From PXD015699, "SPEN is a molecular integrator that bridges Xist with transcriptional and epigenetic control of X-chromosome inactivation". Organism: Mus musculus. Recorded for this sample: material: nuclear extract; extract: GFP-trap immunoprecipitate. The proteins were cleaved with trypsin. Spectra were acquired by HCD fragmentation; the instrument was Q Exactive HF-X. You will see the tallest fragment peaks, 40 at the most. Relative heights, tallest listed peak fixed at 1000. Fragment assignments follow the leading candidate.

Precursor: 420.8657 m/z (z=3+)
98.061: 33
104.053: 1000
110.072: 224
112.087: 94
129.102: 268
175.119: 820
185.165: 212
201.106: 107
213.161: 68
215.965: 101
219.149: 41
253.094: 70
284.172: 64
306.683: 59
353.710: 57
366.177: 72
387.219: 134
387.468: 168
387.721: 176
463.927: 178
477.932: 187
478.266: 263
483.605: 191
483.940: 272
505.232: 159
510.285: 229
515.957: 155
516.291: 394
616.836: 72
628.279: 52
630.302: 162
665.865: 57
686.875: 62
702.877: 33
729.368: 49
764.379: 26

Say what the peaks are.
104.053: immonium M | 110.072: immonium H | 112.087: immonium R-NH3 | 175.119: y1 | 253.094: b2 | 366.177: b3 | 505.232: y5 | 764.379: y7

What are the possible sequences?
HDLMMKGEGSR
Match probability: 95%

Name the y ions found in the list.
y1, y5 and y7.

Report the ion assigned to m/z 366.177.
The annotation at m/z 366.177 is b3, which stands for the first 3 residues (HDL), charge 1+.

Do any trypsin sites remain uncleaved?
Missed sites: 1, after K6.

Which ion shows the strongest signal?
The peak at m/z 104.053 is assigned to immonium M, which represents the immonium ion of methionine.